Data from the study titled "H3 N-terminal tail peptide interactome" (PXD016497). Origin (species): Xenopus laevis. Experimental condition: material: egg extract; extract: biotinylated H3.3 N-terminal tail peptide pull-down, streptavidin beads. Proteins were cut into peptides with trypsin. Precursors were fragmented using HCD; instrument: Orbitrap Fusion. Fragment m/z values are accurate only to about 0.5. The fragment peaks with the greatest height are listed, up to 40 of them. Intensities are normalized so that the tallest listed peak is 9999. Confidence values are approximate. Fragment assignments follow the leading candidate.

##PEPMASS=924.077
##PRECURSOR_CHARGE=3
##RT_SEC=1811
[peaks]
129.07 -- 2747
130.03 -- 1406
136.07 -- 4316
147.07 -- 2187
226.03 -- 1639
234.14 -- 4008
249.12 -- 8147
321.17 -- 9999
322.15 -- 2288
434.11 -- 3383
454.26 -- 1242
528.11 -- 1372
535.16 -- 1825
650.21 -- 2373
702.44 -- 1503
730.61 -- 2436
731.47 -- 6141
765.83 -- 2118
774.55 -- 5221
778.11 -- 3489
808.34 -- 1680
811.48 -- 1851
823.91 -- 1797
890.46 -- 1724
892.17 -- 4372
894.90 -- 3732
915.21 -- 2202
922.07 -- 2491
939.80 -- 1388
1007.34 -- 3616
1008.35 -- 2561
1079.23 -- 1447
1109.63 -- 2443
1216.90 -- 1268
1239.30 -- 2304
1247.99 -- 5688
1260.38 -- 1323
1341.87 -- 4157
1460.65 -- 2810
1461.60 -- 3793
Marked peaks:
* 147.07 = y1
* 650.21 = y6
* 778.11 = y7
* 1461.60 = y14
* 731.47 = y14^2
* 774.55 = y15^2
* 939.80 = b18^2
* 1109.63 = b21^2
* 1247.99 = b24^2
* 129.07 = y1-H2O
* 535.16 = y5-H2O
* 765.83 = y15-H2O^2
* 1007.34 = y19^2 or b9-NH3
* 136.07 = immonium Y
Hits:
- FAK(me)NPGEYCTPSGAM(ox)PVPDQPSCSEK (15%)
- FAKNPGE(me)YCTPSGAM(ox)PVPDQPSCSEK (10%)
- FAK(me)NP(ox)GEYCTPSGAMPVPDQPSCSEK (10%)
The fragments leave the site open.
Measured neutral mass: 2769.209 Da